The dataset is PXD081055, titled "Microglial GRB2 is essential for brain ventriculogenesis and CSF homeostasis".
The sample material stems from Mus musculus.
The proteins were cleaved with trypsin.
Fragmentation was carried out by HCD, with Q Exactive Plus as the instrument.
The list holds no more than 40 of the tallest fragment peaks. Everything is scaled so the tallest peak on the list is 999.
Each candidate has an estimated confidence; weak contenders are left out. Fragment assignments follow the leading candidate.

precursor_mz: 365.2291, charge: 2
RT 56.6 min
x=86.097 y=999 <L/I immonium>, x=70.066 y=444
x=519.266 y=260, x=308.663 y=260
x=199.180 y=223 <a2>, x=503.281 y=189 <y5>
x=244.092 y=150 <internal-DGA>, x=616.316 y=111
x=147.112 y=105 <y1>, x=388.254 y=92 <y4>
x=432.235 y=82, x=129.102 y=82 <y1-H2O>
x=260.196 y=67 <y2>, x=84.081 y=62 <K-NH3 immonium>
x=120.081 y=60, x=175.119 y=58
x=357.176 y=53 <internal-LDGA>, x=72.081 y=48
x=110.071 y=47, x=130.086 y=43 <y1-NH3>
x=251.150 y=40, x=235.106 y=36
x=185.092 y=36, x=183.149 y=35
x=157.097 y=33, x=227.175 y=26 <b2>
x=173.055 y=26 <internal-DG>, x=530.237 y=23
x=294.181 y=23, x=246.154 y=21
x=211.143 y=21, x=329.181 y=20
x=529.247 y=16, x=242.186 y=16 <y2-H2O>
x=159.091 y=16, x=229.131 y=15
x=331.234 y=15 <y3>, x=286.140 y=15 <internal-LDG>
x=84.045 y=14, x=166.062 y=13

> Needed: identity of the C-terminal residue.
That is lysine (K).

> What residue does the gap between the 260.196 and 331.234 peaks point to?
Observed difference: 71.038. Matching residue: alanine (A). Residue mass: 71.037.

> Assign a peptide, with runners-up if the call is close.
1. LLDGALK (secure)

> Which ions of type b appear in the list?
b2.

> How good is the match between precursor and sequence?
+0.6 ppm, based on a calculated m/z of 365.2289.

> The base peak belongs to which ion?
m/z 86.097 is assigned as L/I immonium, that is, the immonium ion of leucine or isoleucine.